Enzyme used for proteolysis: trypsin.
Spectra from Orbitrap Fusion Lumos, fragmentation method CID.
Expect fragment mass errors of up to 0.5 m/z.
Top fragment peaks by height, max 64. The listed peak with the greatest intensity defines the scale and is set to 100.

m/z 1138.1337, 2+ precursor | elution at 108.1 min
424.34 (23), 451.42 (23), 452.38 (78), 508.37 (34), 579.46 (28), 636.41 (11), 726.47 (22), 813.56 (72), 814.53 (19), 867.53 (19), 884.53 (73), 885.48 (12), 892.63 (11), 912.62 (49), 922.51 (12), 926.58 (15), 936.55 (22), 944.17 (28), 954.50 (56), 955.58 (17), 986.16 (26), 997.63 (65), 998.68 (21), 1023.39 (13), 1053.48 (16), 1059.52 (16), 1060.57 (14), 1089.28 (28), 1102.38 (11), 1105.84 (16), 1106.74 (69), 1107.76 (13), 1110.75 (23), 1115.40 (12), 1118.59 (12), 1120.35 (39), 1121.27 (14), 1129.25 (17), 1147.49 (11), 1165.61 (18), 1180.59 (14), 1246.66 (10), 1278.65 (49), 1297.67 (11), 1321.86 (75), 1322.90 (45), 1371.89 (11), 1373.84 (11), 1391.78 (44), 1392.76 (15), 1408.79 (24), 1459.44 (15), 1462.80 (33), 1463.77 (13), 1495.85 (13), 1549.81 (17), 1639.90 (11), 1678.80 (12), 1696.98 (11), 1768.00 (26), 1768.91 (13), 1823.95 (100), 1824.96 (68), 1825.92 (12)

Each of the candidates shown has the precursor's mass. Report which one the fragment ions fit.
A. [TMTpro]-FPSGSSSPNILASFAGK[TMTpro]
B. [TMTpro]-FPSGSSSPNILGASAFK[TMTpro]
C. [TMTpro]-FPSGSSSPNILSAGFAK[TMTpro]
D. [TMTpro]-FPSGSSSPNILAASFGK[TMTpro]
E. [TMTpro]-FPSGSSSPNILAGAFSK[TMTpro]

Answer: A ([TMTpro]-FPSGSSSPNILASFAGK[TMTpro]). Matched b and y ion counts: 25 for A, 18 for B, 20 for C, 22 for D and 20 for E.

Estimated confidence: almost certain, 99%
Annotation:
451.42: y1
508.37: y2
579.46: y3
726.47: y4
813.56: y5
884.53: y6
997.63: y7
1110.75: y8
1321.86: y10
1408.79: y11
1495.85: y12
1639.90: y14
1823.95: y16
912.62: y16++
452.38: b1
636.41: b3
867.53: b6
954.50: b7
1165.61: b9
1278.65: b10
1391.78: b11
1462.80: b12
1549.81: b13
1696.98: b14
1768.00: b15
936.55: b7-H2O
1373.84: b11-H2O
424.34: a1
926.58: a7
1129.25: p-H2O++
814.53: y5 isotope
885.48: y6 isotope
955.58: b7 isotope
998.68: y7 isotope
1322.90: y10 isotope
1392.76: b11 isotope
1463.77: b12 isotope
1768.91: b15 isotope